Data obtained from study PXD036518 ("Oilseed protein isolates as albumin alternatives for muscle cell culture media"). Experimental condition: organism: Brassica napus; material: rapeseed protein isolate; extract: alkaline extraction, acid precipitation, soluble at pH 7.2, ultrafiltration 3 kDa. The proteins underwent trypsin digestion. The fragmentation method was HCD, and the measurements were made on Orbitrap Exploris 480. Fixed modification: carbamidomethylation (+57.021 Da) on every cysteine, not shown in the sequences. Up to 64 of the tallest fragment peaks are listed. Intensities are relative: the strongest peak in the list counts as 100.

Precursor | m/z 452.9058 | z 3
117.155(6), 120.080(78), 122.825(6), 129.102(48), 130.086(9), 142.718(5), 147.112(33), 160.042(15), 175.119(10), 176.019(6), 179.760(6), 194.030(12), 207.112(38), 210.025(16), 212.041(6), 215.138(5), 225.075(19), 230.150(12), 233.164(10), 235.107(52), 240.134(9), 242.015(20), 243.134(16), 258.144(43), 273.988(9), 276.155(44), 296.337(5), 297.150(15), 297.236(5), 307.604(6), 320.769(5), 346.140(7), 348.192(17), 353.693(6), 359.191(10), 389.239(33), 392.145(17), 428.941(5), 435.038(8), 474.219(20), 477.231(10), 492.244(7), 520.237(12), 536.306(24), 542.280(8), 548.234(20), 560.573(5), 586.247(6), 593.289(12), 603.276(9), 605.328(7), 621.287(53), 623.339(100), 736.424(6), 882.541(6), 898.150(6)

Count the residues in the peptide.
A total of 11 residues.

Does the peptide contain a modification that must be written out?
No.

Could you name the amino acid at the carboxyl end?
Lysine, written K.

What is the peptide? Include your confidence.
TKEDFISFIEK (secure, 99%)

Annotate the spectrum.
120.080 is imm. F; 129.102 is y1-H2O; 130.086 is y1-NH3; 147.112 is y1; 207.112 is internal SF-CO; 215.138 is internal IE-CO; 230.150 is b2; 235.107 is internal SF; 243.134 is internal IE; 258.144 is y2-H2O; 276.155 is y2; 348.192 is internal FIS; 359.191 is b3; 389.239 is y3; 392.145 is internal EDF; 474.219 is b4; 477.231 is internal SFIE; 520.237 is internal KEDF; 536.306 is y4; 593.289 is a5; 603.276 is b5-H2O; 605.328 is y5-H2O; 621.287 is b5; 623.339 is y5; 736.424 is y6

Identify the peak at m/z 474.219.
That's b4 at m/z 474.219, in other words the first 4 residues (TKED), charge 1+.